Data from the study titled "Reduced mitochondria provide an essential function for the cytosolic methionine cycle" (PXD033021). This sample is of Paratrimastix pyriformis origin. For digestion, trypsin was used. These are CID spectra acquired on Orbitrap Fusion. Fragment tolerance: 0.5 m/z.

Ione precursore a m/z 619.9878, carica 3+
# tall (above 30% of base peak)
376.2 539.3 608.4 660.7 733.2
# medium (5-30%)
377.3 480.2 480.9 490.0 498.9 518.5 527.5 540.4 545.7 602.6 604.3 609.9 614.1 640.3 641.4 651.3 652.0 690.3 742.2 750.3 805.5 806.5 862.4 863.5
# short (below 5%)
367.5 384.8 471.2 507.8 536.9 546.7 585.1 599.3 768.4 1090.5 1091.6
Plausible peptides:
1) [+229.1629]-SEPFDGPMQTYK[+229.1629] (prob. 99%)
Calculated monoisotopic mass: 1856.9384 Da; Mass error: +1.7 ppm; Cleavages seen: 8 of 11; Protein match: C2H2-type zinc finger transcription factor (PAPYR_2400, A0ABQ8US40); Observed mass: 1856.942 Da; Order taken from the database: S1-F4
Annotated peaks: y1 at 376.2; y1 iso1 at 377.3; y4(2+) at 384.8; b7-H2O(2+) at 471.2; b7(2+) at 480.2; y6(2+) at 498.9; y7(2+) at 527.5; b8-H2O(2+) at 536.9; y2 at 539.3; y2 iso1 at 540.4; b8(2+) at 545.7; b9(2+) at 609.9; precursor-H2O(3+) at 614.1; y3 at 640.3; y3 iso1 at 641.4; b10-H2O(2+) at 651.3; b10(2+) at 660.7; b4 at 690.3; b11(2+) at 742.2; y4-H2O at 750.3; y4 at 768.4; b5 at 805.5; b5 iso1 at 806.5; b6 at 862.4; b8 at 1090.5; b8 iso1 at 1091.6